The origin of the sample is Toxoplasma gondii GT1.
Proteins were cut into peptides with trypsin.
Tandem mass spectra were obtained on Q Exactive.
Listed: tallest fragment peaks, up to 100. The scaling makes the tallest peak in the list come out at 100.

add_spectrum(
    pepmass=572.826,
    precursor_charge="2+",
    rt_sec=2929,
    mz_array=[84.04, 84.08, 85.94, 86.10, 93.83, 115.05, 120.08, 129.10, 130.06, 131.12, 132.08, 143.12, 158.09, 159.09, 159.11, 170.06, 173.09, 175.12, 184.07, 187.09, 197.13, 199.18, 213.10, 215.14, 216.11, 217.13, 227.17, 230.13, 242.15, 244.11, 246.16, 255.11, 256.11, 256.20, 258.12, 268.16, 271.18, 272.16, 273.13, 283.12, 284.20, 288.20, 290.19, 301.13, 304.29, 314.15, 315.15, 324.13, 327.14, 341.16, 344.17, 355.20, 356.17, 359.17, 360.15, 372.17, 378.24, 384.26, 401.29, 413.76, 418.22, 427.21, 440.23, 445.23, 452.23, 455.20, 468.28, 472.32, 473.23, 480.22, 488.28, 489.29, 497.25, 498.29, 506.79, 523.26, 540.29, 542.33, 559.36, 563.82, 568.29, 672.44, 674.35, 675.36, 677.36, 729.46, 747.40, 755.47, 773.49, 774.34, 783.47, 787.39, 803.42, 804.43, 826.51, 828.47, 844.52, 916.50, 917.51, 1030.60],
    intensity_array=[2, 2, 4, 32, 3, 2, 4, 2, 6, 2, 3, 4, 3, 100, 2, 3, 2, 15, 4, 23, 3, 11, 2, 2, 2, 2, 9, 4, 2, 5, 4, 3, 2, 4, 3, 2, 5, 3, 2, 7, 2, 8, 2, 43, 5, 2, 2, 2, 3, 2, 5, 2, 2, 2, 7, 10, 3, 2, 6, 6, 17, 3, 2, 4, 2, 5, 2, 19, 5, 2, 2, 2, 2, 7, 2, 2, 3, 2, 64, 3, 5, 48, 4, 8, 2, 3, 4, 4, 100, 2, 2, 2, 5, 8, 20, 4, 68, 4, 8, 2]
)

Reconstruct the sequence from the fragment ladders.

Charge 2+ and m/z 572.826 put the neutral mass of the precursor at 1143.637 Da.

y ladder as read from the C-terminus, with water plus a proton (19.018) as the base:
y1 175.12: +156.10 = R
y2 288.20: +113.08 = L/I
y3 401.29: +113.09 = L/I
y4 472.32: +71.03 = A
y5 559.36: +87.04 = S
y6 672.44: +113.08 = L/I
y7 773.49: +101.05 = T
y8 844.52: +71.03 = A
y9 1030.60: +186.08 = W
From the final y ion to the full peptide (MH+): 114.04 = possibly N, or G + G

b ladder, read from the N-terminal end, beginning with a proton (1.007):
b? 115.05: +114.04 = possibly N, or G + G
b? 301.13: +186.08 = W
b? 372.17: +71.04 = A

So far the sequence reads {114.04}WATLSALLR, with masses in place of the unread parts. Any L could be I.

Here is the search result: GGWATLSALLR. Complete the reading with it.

Gap 114.04 -> GG (114.043)
Peptide mass: 1143.640 Da (calculated).

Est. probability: 0.99
Peaks accounted for:
immonium L/I: 86.10
b2: 115.05
y1-17: 158.09
immonium W: 159.09
internal-AT: 173.09
y1: 175.12
internal-TL-18: 197.13
internal-LL-28: 199.18
internal-TL: 215.14
internal-GW-28: 216.11
internal-LL: 227.17
internal-WA-28: 230.13
internal-GW: 244.11
internal-WA: 258.12
y2-17: 271.18
internal-LSA: 272.16
a3: 273.13
b3-18: 283.12
y2: 288.20
b3: 301.13
internal-GWA: 315.15
internal-WAT-18: 341.16
a4: 344.17
internal-WAT: 359.17
b4: 372.17
y7-18^2: 378.24
y3-17: 384.26
y3: 401.29
y8-18^2: 413.76
b5-18: 455.20
y4: 472.32
y9-18^2: 506.79
y5-17: 542.33
y5: 559.36
parent-18^2: 563.82
b6-18: 568.29
y6: 672.44
y7-18: 755.47
y7: 773.49
y8-18: 826.51
y8: 844.52
y9: 1030.60